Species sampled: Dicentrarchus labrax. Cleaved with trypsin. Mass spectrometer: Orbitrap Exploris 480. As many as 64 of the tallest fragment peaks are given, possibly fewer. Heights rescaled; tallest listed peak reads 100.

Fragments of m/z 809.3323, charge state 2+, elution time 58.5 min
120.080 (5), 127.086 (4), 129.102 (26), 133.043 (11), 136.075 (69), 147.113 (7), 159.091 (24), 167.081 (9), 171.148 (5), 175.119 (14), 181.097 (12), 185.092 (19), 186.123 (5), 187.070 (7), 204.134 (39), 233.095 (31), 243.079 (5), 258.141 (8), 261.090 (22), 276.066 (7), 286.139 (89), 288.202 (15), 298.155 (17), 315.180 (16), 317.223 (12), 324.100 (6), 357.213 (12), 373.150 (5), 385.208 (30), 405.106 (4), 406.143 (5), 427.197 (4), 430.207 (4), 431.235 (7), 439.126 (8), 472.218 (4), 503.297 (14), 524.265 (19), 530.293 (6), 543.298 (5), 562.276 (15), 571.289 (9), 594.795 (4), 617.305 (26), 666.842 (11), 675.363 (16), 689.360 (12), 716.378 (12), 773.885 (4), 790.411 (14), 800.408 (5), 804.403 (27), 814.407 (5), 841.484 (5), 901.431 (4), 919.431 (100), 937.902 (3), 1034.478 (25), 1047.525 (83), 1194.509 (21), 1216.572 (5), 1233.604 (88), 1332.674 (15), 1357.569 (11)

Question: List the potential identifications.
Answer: EMYC[Carbamidomethyl]DETGEWIGK
Confidence: almost certain

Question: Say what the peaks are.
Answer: 129.102 = y1-H2O+ | 133.043 = immonium C(cam) | 136.075 = immonium Y | 147.113 = y1+ | 159.091 = immonium W | 186.123 = y2-H2O+ | 204.134 = y2+ | 233.095 = a2+ | 243.079 = b2-H2O+ | 261.090 = b2+ | 373.150 = int(GEW) | 405.106 = int(C[Carbamidomethyl]DE) | 406.143 = b3-H2O+ | 439.126 = int(YC[Carbamidomethyl]D) | 503.297 = y4+ | 689.360 = y6+ | 790.411 = y7+ | 1034.478 = y9+ | 1194.509 = y10+ | 1357.569 = y11+

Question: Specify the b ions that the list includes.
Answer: b2.

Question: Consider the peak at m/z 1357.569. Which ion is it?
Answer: The annotation at m/z 1357.569 is y11+, which stands for the last 11 residues (YCDETGEWIGK), charge 1+.